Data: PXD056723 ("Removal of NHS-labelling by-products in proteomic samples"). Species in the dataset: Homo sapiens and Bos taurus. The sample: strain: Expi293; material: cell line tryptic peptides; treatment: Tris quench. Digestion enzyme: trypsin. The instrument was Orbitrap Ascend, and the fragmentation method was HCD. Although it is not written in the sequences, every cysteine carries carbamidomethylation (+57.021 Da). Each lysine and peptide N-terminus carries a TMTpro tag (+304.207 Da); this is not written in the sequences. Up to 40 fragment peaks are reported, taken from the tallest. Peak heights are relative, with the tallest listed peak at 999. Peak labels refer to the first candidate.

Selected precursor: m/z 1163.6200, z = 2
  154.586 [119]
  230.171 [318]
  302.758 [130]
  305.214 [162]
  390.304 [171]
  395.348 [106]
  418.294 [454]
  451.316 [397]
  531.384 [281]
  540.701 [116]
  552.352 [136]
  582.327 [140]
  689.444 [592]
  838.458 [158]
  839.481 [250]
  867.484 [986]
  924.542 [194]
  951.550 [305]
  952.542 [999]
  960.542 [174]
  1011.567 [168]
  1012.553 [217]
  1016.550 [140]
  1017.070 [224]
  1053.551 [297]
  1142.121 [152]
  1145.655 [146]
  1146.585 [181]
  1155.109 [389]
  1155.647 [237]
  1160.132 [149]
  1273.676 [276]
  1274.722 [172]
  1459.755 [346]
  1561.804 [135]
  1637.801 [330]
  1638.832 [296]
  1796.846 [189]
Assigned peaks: 451.316 [y1]; 867.484 [y5]; 1053.551 [y6]; 1637.801 [y11]; 418.294 [b1]; 689.444 [b4]; 1273.676 [b9]; 1459.755 [b10]; 390.304 [a1]; 1155.109 [prec-NH3²⁺]; 305.214 [whole tag]
Shortlist:
#1 LLGTPTEEQWPAM(+15.99)TK (leaning)
#2 LLGTPTEEQWPSMTK (doubtful)